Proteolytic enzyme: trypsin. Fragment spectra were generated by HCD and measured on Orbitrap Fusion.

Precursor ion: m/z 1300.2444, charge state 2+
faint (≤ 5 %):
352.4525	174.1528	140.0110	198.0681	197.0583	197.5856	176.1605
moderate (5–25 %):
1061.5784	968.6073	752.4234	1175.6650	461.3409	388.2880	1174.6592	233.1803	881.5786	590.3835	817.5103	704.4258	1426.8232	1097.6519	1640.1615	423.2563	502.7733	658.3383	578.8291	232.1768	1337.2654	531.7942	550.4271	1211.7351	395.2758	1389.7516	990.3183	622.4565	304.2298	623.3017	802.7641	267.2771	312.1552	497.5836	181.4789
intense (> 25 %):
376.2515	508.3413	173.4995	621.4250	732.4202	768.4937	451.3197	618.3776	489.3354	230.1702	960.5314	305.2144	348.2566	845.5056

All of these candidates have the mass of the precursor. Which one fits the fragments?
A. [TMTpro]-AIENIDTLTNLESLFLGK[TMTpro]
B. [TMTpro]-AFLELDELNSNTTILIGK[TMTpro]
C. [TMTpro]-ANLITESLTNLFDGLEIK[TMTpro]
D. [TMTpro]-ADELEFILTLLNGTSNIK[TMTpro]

A

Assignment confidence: 99%
Assignments: 305.21 intact tag | 348.26 a1 | 376.25 b1 | 451.32 y1 | 461.34 a2 | 489.34 b2 | 508.34 y2 | 590.38 a3 | 618.38 b3 | 621.43 y3 | 704.43 a4 | 732.42 b4 | 768.49 y4 | 817.51 a5 | 845.51 b5 | 881.58 y5 | 960.53 b6 | 968.61 y6 | 1061.58 b7 | 1097.65 y7 | 1174.66 b8 | 1175.67 b8 13C | 1389.75 b10